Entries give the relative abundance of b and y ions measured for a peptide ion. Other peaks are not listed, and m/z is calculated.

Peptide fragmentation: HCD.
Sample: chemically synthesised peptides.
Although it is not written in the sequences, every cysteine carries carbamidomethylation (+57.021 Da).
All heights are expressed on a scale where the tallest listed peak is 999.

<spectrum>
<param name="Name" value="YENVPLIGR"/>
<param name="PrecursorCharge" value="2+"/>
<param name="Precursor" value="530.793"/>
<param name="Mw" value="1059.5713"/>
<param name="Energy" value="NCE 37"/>
<masses>175.119 232.140 278.184 293.113 345.224 407.156 458.309 506.225 555.361 654.430 768.473 897.515</masses>
<heights>70 60 40 360 50 230 50 10 999 90 310 60</heights>
<annotation>"y1" "y2" "y5 2+" "b2" "y3" "b3" "y4" "b4" "y5" "y6" "y7" "y8"</annotation>
</spectrum>

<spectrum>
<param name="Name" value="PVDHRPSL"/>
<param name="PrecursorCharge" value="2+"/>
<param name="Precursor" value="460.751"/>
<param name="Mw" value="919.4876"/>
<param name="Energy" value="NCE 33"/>
<masses>110.071 132.102 197.128 219.134 305.177 312.155 316.187 362.690 395.204 412.225 449.214 472.288 605.315 609.347 724.374 823.442</masses>
<heights>30 30 130 10 90 110 70 100 20 140 10 100 40 999 649 320</heights>
<annotation>"imm H" "y1" "b2" "y2" "y5 2+" "b3" "y3" "y6 2+" "b7 2+" "y7 2+" "b4" "y4" "b5" "y5" "y6" "y7"</annotation>
</spectrum>

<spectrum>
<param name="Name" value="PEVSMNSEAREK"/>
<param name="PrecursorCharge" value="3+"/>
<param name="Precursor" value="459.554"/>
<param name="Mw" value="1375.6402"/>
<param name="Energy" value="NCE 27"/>
<masses>147.113 227.103 252.150 276.155 316.672 326.171 360.188 413.203 417.209 432.257 482.729 503.294 526.245 544.244 551.253 575.780 615.775 632.336 640.301 658.286 719.368 745.319 833.411 964.452 1051.484</masses>
<heights>60 559 80 20 30 170 180 230 130 60 130 430 609 120 10 999 60 240 709 80 300 30 180 40 90</heights>
<annotation>"y1" "b2" "y4 2+" "y2" "y5 2+" "b3" "y6 2+" "b4" "y7 2+" "y3" "y8 2+" "y4" "y9 2+" "b5" "b10 2+" "y10 2+" "b11 2+" "y5" "y11 2+" "b6" "y6" "b7" "y7" "y8" "y9"</annotation>
</spectrum>

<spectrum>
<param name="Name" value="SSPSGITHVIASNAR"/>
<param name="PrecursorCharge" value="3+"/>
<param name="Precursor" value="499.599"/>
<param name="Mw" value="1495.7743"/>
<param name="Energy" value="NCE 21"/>
<masses>175.071 518.268 569.820 613.336 631.352 661.862</masses>
<heights>184 53 105 131 79 999</heights>
<annotation>"b2" "y5" "y11 2+" "y12 2+" "y6" "y13 2+"</annotation>
</spectrum>

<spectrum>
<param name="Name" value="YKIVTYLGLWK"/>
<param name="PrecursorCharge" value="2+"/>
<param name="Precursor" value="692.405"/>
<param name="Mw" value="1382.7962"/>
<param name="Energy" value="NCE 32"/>
<masses>147.113 292.166 333.192 405.250 446.276 503.298 504.318 605.366 610.874 616.382 768.429 779.445 880.493 938.535 979.561 1051.619 1092.645 1220.740</masses>
<heights>100 919 340 589 100 340 150 40 170 190 20 220 599 20 909 30 999 20</heights>
<annotation>"y1" "b2" "y2" "b3" "y3" "y4" "b4" "b5" "y10 2+" "y5" "b6" "y6" "y7" "b8" "y8" "b9" "y9" "y10"</annotation>
</spectrum>

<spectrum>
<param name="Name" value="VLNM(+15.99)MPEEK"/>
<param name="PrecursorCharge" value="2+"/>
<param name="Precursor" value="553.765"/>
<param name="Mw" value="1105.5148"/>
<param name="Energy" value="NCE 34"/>
<masses>147.113 213.160 276.155 327.203 390.667 405.198 447.688 474.238 502.251 504.230 633.291 780.327 831.374 894.370 1007.454</masses>
<heights>90 210 210 100 20 40 40 40 999 20 290 140 70 370 80</heights>
<annotation>"y1" "b2" "y2" "b3" "y6 2+" "y3" "y7 2+" "b4" "y4" "y8 2+" "y5" "y6" "b7" "y7" "y8"</annotation>
</spectrum>

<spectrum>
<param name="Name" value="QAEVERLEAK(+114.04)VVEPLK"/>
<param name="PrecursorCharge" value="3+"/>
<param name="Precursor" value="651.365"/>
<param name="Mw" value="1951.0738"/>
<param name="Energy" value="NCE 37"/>
<masses>147.113 200.103 260.197 329.146 357.250 486.292 513.764 585.361 684.429 698.420 762.941 812.475 826.442 876.996 912.515 926.567 997.604 1026.521 1268.659</masses>
<heights>529 100 230 50 999 140 30 190 270 60 100 100 50 130 110 40 50 410 70</heights>
<annotation>"y1" "b2" "y2" "b3" "y3" "y4" "b9 2+" "y5" "y6" "y11 2+" "y12 2+" "y13 2+" "b7" "y14 2+" "y15 2+" "y7" "y8" "b9" "b10"</annotation>
</spectrum>

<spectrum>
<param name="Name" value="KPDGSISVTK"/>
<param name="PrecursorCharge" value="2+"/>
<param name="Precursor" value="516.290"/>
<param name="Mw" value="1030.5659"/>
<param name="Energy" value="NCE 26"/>
<masses>147.113 226.155 248.160 341.182 347.229 434.261 443.237 452.243 685.352 691.398 784.420 806.425 885.468 903.478</masses>
<heights>180 260 250 130 40 40 40 400 90 200 260 340 240 999</heights>
<annotation>"y1" "b2" "y2" "b3" "y3" "y4" "b9 2+" "y9 2+" "b7" "y7" "b8" "y8" "b9" "y9"</annotation>
</spectrum>

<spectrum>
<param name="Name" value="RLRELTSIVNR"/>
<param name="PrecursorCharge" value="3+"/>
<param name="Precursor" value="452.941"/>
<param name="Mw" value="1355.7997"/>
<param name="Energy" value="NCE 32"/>
<masses>175.119 213.650 278.172 289.162 388.230 428.754 485.296 501.314 534.830 588.346 591.851 600.857 689.394 802.478</masses>
<heights>856 143 285 143 856 428 714 571 428 999 714 714 428 285</heights>
<annotation>"y1" "b3 2+" "b4 2+" "y2" "y3" "b7 2+" "b8 2+" "y4" "b9 2+" "y5" "b10 2+" "y10 2+" "y6" "y7"</annotation>
</spectrum>